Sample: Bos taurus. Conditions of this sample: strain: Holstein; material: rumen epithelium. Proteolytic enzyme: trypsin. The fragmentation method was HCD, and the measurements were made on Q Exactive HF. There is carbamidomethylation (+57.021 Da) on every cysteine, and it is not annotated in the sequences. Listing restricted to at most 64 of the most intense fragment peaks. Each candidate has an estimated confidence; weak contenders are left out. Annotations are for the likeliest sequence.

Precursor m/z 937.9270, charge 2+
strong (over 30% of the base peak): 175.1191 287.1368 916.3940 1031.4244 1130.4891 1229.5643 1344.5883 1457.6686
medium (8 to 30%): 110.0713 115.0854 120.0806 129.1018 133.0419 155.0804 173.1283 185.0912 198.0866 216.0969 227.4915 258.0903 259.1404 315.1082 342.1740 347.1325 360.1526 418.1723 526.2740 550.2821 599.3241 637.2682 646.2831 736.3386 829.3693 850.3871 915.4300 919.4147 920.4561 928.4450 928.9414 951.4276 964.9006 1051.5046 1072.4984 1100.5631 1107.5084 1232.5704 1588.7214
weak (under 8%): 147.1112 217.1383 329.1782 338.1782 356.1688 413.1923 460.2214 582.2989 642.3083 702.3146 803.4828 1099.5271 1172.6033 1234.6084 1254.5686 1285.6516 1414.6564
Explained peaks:
| m/z | ion |
|---|---|
| 175.1191 | y1 +R |
| 338.1782 | y2 +Y |
| 582.2989 | y4 +ML |
| 829.3693 | y6 +CS |
| 916.3940 | y7 +S |
| 1031.4244 | y8 +D |
| 1130.4891 | y9 +V |
| 1229.5643 | y10 +V |
| 1344.5883 | y11 +D |
| 1457.6686 | y12 +L |
| 1588.7214 | y13 +M |
| 216.0969 | b3 +ASG |
| 287.1368 | b4 +A |
| 418.1723 | b5 +M |
| 646.2831 | b7 +LD |
| 850.3871 | y15-NH3^2 |
| 198.0866 | b3-H2O |
| 259.1404 | a4 |
| 133.0419 | imm C(cam) |
Top candidate: ASGAMLDVVDSCSMLYR
Estimated probability: 99%
Mods: only the fixed ones; Formula: C77H127N21O27S3; Calculated monoisotopic mass: 1873.8372 Da; Precursor mass error: +1.2 ppm; Share of listed intensity explained: 56%; Cleavages seen: 12 of 16; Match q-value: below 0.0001; Precursor neutral mass: 1873.839 Da; Stretches of unproven order: A1-G3, C12-S13, M14-L15